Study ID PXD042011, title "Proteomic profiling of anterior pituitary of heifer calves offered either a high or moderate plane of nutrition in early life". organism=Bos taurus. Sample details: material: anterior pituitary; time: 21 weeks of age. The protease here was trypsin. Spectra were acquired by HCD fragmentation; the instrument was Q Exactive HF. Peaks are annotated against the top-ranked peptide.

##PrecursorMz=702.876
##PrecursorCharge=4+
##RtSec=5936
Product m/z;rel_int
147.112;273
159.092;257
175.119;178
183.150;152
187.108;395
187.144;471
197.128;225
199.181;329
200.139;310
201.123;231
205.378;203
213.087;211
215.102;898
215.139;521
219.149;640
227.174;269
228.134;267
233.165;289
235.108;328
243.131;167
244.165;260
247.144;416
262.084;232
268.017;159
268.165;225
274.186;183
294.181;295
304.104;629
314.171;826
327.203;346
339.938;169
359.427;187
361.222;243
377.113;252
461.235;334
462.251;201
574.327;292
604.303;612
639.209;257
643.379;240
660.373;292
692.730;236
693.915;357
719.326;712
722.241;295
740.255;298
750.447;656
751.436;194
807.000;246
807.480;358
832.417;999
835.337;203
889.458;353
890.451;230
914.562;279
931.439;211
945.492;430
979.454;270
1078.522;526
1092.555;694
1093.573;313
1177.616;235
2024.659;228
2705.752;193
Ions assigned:
147.112 → y1
262.084 → b2
294.181 → y2
377.113 → b3
639.209 → b5
643.379 → y11++
693.915 → y12++
722.241 → b6-H2O
740.255 → b6
750.447 → y13++
807.000 → y14++
835.337 → b7-H2O
Hits:
  TC[Carbamidomethyl]DFDTLETLLLTASERPKPLLFK - 0.90
From protein: UDP-glucose ceramide glucosyltransferase-like 1 (UGGT1, A0AAA9TE87) | Location: 158-181 | Taxon: Bos taurus | Order not shown by the fragments: T1-C2, F4-D5, L7-L10, A14-L22